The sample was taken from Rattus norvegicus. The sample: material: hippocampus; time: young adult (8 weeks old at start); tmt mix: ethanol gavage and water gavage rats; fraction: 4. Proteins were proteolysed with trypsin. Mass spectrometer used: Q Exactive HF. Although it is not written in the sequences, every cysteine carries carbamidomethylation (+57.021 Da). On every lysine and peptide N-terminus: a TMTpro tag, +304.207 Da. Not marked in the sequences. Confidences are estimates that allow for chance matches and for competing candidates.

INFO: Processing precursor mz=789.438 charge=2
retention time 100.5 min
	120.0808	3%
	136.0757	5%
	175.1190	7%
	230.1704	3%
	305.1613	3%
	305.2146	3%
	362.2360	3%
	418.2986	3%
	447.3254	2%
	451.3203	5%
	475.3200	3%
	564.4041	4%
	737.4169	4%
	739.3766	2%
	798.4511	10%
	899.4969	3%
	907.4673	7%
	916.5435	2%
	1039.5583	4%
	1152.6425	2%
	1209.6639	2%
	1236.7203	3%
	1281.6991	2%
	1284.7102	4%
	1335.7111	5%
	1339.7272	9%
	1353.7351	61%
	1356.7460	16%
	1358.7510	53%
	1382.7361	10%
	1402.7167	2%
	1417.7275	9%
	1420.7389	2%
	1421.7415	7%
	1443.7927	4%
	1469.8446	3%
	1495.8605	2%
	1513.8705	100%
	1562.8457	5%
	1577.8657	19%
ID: GLGM[+15.9949]TLSYLFR (confidence 90%)
Monoisotopic mass: 1576.8608 Da; Matched intensity: 18%; Cleavages seen: 5 of 10; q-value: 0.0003; From protein: NADH dehydrogenase [ubiquinone] iron-sulfur protein 8, mitochondrial (Ndufs8, A0A8I6AL00); Position in protein: 96-106; Neutral mass: 1576.861 Da
Fragment annotation:
	120.0808	3% imm F
	136.0757	5% imm Y
	175.1190	7% y1
	230.1704	3% unknown
	305.1613	3% y2-NH3
	305.2146	3% intact tag
	362.2360	3% b1
	418.2986	3% unknown
	447.3254	2% a2
	451.3203	5% unknown
	475.3200	3% b2
	564.4041	4% unknown
	737.4169	4% unknown
	739.3766	2% unknown
	798.4511	10% y6
	899.4969	3% y7
	907.4673	7% unknown
	916.5435	2% b7-CH4SO
	1039.5583	4% y9-CH4SO
	1152.6425	2% y10-CH4SO
	1209.6639	2% unknown
	1236.7203	3% unknown
	1281.6991	2% unknown
	1284.7102	4% unknown
	1335.7111	5% unknown
	1339.7272	9% unknown
	1353.7351	61% unknown
	1356.7460	16% unknown
	1358.7510	53% unknown
	1382.7361	10% unknown
	1402.7167	2% unknown
	1417.7275	9% unknown
	1420.7389	2% unknown
	1421.7415	7% unknown
	1443.7927	4% unknown
	1469.8446	3% unknown
	1495.8605	2% unknown
	1513.8705	100% unknown
	1562.8457	5% unknown
	1577.8657	19% precursor